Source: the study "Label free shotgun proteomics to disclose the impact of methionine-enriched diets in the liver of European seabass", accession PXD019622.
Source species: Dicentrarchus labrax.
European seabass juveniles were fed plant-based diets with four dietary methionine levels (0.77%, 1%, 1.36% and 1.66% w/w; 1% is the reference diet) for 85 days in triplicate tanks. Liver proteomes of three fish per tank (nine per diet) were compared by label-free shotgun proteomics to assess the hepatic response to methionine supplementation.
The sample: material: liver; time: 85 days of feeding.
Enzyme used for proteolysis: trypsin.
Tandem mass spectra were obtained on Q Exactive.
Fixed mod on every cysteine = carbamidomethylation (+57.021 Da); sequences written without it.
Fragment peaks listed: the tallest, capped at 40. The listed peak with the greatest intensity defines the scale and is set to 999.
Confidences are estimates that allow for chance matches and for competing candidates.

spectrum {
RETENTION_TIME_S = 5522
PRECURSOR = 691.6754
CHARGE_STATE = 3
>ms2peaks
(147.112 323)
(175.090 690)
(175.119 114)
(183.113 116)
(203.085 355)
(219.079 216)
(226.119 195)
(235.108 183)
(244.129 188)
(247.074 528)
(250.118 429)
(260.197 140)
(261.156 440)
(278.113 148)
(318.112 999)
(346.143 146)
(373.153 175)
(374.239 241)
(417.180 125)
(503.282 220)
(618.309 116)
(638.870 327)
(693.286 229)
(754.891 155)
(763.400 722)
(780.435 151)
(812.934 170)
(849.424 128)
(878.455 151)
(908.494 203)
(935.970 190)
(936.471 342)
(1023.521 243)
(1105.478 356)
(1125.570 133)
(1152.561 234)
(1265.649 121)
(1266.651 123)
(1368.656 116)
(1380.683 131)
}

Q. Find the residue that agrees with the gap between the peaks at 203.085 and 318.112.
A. The gap equals 115.027 and corresponds to aspartate (D), which has a residue mass of 115.027.

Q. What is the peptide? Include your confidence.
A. AMDMVPLRDNALQDELNK
Posterior probability: 99%
Other contenders: none

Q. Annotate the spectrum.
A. 147.112 [y1+], 175.090 [a2+], 203.085 [b2+], 219.079 [internal-MD-CO], 244.129 [y2-NH3+], 247.074 [internal-MD], 261.156 [y2+], 318.112 [b3+], 346.143 [internal-DMV], 374.239 [y3+], 503.282 [y4+], 618.309 [y5+], 754.891 [y13-NH3++], 763.400 [y13++], 812.934 [y14++], 878.455 [y15++], 935.970 [y16++], 936.471 [y16++ 13C]